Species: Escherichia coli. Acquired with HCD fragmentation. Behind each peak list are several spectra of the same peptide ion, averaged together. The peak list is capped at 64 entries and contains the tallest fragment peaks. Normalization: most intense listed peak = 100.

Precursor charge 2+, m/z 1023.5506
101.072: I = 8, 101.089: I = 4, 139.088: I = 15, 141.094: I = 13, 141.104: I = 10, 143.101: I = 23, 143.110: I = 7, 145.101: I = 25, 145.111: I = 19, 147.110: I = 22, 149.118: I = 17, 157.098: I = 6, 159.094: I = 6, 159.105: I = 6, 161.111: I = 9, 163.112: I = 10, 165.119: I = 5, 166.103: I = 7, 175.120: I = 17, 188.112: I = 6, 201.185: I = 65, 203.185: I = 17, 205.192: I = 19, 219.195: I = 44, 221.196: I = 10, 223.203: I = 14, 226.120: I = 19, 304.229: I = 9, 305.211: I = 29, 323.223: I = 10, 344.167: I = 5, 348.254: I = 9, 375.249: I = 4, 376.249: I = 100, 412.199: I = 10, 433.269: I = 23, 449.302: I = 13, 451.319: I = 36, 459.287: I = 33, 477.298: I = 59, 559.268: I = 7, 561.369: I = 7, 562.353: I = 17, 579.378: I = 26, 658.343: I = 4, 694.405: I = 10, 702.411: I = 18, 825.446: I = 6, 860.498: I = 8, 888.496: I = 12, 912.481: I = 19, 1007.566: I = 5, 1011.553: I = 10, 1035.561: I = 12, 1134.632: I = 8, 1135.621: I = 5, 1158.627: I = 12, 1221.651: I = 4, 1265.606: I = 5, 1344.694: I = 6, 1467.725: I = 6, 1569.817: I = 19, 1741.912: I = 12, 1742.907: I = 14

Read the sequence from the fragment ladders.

Precursor m/z = 1023.5506, charge = 2+, neutral mass = 2045.087 Da.

y ions, from the C-terminus, starting at water plus a proton (19.018):
y1 451.319: +432.301 = K(+304.21)
y2 579.378: +128.059 = Q
y3 694.405: +115.027 = D
y4 825.446: +131.041 = M
y5 912.481: +87.035 = S
y6 1011.553: +99.072 = V
y7 1158.627: +147.074 = F
y8 1344.694: +186.067 = W
y10 1569.817: +225.123 = possibly P + Q (order not shown)
Subtract the last y ion from the whole peptide (MH+): 476.28 = possibly A + T, after taking off the terminal +304.21 (order not shown)

b ladder, read from the N-terminal end, beginning with a proton (1.007):
b1 376.249: +375.242 = A with the terminal +304.21
b2 477.298: +101.049 = T
b4 702.411: +225.113 = possibly P + Q (order not shown)
b5 888.496: +186.085 = W
b6 1035.561: +147.065 = F
b7 1134.632: +99.071 = V
b8 1221.651: +87.019 = S
b10 1467.725: +246.074 = possibly D + M (order not shown)
Remainder from the last b ion to MH+ minus water: 560.36 = possibly K(+304.21) + Q (order not shown)

These steps get as far as [iTRAQ8plex]-AT(225.113 Da)WFVSMDQK[iTRAQ8plex], leaving the gaps open.

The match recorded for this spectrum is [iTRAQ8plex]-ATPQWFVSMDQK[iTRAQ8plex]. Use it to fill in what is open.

225.113: PQ, 225.111 by calculation
Whole peptide: calculated 2045.087 Da, measured 2045.087.

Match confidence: firm, 99%
Peak assignments: 101.072 = Q immonium, 159.094 = W immonium, 226.120 = internal-PQ, 305.211 = tag ion, 348.254 = a1, 376.249 = b1, 412.199 = internal-PQW, 449.302 = a2, 451.319 = y1, 459.287 = b2-H2O, 477.298 = b2, 559.268 = internal-PQWF, 561.369 = y2-H2O, 562.353 = y2-NH3, 579.378 = y2, 658.343 = internal-PQWFV, 694.405 = y3, 702.411 = b4, 825.446 = y4, 860.498 = a5, 888.496 = b5, 912.481 = y5, 1007.566 = a6, 1011.553 = y6, 1035.561 = b6, 1134.632 = b7, 1135.621 = b7 isotope, 1158.627 = y7, 1221.651 = b8, 1344.694 = y8, 1467.725 = b10, 1569.817 = y10